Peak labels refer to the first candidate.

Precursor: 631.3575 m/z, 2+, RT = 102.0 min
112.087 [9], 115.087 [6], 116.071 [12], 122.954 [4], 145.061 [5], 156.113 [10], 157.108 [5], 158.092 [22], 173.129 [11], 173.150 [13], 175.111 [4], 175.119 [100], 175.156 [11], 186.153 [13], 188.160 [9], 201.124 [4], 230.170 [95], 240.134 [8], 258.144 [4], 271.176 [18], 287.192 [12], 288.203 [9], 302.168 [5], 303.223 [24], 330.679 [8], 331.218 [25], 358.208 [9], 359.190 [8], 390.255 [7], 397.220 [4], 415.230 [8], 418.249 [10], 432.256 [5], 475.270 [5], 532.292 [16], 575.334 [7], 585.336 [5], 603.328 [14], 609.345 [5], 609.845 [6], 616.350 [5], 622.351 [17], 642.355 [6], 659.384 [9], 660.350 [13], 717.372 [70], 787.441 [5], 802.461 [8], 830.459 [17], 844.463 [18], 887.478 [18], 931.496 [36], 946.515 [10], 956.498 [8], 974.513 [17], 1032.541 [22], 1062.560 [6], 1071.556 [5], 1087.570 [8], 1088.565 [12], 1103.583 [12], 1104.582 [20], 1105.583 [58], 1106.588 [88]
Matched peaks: y1 +R (175.119), y2 +L (288.203), y4 +GS (432.256), y7 +GGL (659.384), y9 +GA (787.441), y10 +G (844.463), y11 +S (931.496), b1 +[TMT6plex]-T (331.218), b2 +S (418.249), b3 +G (475.270), b4 +G (532.292), b5 +A (603.328), b6 +G (660.350), b7 +G (717.372), b8 +L (830.459), b9 +G (887.478), b10 +S (974.513), y1-18 (157.108), y1-17 (158.092), y2-17 (271.176), y3-17 (358.208), y4-17 (415.230), y6-17 (585.336), y7-17 (642.355), b10-18 (956.498), a1 (303.223), a2 (390.255), a5 (575.334), a8 (802.461), a10 (946.515), prec-18(2+) (622.351), SG internal (145.061), SL-28 internal (173.129), SL internal (201.124), LGS-18 internal (240.134), LGS internal (258.144), imm(R-17) (112.087), tag ion (230.170)
Candidate peptides:
1) [TMT6plex]-TSGGAGGLGSLR, 99%
Monoisotopic mass: 1260.6989 Da
Mass error: +1.2 ppm
Cleavages seen: 11 of 11
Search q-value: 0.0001
Source protein: Desmin (DES, G1SEF9)
Location: 103-114
Observed mass: 1260.700 Da
Stretches of unproven order: none

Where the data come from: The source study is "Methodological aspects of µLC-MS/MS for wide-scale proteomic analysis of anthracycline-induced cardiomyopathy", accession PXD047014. The sample analysed here came from Oryctolagus cuniculus. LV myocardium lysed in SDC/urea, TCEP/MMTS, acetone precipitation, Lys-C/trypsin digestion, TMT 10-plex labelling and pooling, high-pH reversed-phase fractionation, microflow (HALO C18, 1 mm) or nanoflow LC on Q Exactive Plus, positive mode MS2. Enzyme used for proteolysis: trypsin. Fragmentation type: HCD.